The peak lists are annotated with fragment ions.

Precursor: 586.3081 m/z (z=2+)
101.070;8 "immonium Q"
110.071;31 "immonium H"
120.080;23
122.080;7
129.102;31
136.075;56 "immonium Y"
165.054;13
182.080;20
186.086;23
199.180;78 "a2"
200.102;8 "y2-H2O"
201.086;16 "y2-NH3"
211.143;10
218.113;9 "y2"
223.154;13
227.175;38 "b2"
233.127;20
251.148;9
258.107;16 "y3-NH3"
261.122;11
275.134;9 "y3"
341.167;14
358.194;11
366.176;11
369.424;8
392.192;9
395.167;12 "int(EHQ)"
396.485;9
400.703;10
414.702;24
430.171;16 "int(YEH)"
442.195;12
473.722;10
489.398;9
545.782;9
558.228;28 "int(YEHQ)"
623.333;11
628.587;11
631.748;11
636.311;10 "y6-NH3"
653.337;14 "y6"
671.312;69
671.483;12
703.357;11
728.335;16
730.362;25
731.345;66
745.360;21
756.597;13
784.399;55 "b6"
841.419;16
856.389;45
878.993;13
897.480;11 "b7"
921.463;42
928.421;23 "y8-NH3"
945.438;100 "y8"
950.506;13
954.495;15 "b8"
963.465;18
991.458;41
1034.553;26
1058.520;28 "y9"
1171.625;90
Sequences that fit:
- ILYEHQLGQA [99%]
Molecular formula: C53H82N14O16; Calculated mass: 1170.6033 Da; Precursor mass error: -1.4 ppm; Explained intensity: 40%; Backbone bonds with an ion: 6 of 9; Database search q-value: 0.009; From protein: Protein PRRC2C (PRRC2C, Q9Y520); Residues the ladder does not order: Y3-E4, H5-Q6, Q9-A10

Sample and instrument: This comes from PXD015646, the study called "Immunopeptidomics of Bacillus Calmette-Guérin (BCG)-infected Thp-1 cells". Recorded for this sample: organism: Homo sapiens infected with Mycobacterium bovis BCG; strain: THP-1; material: macrophage-like cells (PMA-differentiated); treatment: infection with BCG-GFP; extract: HLA class I-bound peptides (W6/32 immunoprecipitation); fraction: pooled odd HPLC fractions. Peptides analyzed as is, no protease digest. Tandem mass spectra were obtained on Orbitrap Fusion Lumos.